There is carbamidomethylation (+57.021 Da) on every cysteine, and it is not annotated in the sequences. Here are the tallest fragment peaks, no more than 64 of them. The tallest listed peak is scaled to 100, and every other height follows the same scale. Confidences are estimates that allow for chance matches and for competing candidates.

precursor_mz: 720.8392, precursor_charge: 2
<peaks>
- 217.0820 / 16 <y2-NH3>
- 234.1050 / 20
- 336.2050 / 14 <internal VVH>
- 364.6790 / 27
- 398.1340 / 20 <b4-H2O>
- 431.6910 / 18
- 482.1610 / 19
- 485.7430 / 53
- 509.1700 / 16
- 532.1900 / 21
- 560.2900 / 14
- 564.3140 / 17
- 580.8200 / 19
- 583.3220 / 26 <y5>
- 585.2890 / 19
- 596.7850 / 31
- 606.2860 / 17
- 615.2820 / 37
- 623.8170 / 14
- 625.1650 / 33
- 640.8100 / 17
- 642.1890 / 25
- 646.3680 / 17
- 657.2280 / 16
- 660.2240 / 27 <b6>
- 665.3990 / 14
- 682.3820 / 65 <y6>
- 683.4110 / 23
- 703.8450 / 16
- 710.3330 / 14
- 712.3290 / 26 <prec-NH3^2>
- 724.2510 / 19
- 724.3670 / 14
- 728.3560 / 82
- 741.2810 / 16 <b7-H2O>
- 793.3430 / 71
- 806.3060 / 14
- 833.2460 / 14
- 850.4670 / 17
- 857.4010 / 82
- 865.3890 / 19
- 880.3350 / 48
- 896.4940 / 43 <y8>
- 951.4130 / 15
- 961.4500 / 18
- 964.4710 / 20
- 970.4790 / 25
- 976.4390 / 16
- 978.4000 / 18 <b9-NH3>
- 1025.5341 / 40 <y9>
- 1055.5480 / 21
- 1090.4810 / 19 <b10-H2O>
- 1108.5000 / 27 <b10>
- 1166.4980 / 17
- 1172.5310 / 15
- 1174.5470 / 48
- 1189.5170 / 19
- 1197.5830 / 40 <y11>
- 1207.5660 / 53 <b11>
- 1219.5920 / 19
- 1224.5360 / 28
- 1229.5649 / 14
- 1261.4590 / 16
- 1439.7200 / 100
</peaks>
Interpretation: ENDGEDVVHLVTN
Probability correct: 0.99
Calculated monoisotopic mass: 1439.6529 Da; Mass error: +7.6 ppm; Bonds covered: 8 of 12; Observed mass: 1439.664 Da; Order not fixed by the main ion series: E1-N2, D3-G4, H9-L10, T12-N13

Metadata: Biological source: Flavobacterium johnsoniae. The sample was digested using trypsin. Recorded on timsTOF Pro.